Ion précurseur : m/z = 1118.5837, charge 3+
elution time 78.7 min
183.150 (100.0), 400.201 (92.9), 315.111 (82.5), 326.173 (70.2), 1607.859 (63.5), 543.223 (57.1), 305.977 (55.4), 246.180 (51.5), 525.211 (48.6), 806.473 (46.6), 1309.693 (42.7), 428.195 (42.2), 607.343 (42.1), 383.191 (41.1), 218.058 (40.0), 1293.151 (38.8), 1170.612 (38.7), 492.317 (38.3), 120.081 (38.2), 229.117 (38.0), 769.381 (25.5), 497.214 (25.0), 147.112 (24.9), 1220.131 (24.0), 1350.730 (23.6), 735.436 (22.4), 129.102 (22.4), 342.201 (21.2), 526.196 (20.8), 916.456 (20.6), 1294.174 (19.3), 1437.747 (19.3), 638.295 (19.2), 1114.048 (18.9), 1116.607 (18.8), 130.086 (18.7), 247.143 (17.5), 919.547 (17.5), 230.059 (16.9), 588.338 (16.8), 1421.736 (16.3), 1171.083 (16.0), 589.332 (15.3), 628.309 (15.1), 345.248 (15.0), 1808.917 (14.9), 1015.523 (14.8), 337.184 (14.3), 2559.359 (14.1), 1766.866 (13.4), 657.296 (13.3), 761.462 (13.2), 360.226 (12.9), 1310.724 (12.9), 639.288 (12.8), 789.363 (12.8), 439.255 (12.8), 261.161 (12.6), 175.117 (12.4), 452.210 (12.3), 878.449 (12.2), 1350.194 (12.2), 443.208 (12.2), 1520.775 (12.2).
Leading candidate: C(+57.02)GPIDLLFVLDSSESIGLQNFEIAKDFVVK
Est. probability: 0.99
Not ruled out: -
Mods: carbamidomethylation on C1
Theoretical neutral mass: 3352.7265 Da
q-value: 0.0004
Protein's organism: Homo sapiens
Neutral mass: 3352.729 Da
Interpreted peaks:
Imm-F 120.081
y1-H2O 129.102
y1-NH3 130.086
y1 147.112
b2 218.058
internal-ID 229.117
y2 246.180
internal-FV 247.143
internal-LF 261.161
b3 315.111
internal-IDL 342.201
y3 345.248
internal-LFV 360.226
internal-GPID 383.191
a4 400.201
b4 428.195
internal-PIDL 439.255
y4 492.317
b5-H2O 525.211
b5 543.223
y5-H2O 589.332
y5 607.343
b6-H2O 638.295
y6 735.436
b7 769.381
y7 806.473
b8 916.456
y8 919.547
b9 1015.523
y11 1309.693
y14 1607.859

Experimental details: The sample material stems from Homo sapiens. Recorded for this sample: run type: fraction series; material: kidney cortex biopsy, pooled; fraction: gel slice 06. The proteins were cleaved with trypsin. The mass spectrometer was Q Exactive HF.